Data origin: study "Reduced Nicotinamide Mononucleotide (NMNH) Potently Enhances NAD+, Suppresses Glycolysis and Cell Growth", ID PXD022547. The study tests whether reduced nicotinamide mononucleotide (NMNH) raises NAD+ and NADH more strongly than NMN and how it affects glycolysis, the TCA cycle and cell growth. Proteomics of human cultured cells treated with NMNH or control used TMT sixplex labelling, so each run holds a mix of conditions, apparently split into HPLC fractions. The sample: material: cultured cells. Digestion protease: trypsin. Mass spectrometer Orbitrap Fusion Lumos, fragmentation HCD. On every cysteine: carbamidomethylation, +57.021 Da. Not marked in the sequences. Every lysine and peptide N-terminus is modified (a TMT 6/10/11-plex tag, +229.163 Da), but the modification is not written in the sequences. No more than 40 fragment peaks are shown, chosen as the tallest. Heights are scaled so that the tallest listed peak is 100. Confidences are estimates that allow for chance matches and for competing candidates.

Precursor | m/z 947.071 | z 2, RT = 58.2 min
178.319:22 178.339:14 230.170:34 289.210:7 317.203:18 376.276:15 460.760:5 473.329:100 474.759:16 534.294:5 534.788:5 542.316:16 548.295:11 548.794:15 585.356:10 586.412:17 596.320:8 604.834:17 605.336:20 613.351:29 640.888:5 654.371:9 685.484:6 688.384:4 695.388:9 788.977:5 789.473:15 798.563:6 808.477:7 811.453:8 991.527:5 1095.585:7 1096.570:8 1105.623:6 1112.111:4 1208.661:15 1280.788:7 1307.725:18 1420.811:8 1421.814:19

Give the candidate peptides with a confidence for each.
#1 SPQAPTHFLVIPK 99%

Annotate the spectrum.
y1: 376.276
y2: 473.329
y3: 586.412
y4: 685.484
y5: 798.563
y9: 1280.788
y12++: 788.977
b1: 317.203
b3: 542.316
b4: 613.351
b6: 811.453
b7++: 474.759
b8: 1095.585
b8++: 548.295
b9: 1208.661
b9++: 604.834
b10: 1307.725
b10++: 654.371
b11: 1420.811
b4-NH3: 596.320
a1: 289.210
a4: 585.356
int(PTHFLV): 695.388
cleaved tag: 230.170
b8++ iso1: 548.794
b9++ iso1: 605.336

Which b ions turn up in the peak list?
b1, b3, b4, b6, b7, b8, b9, b10 and b11.

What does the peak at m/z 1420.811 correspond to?
The peak at m/z 1420.811 is assigned to b11, which represents the first 11 residues (SPQAPTHFLVI), charge 1+.

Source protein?
Adenosine 5'-monophosphoramidase HINT1 (HINT1, P49773), residues 45 to 57.

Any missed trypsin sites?
Count: 0.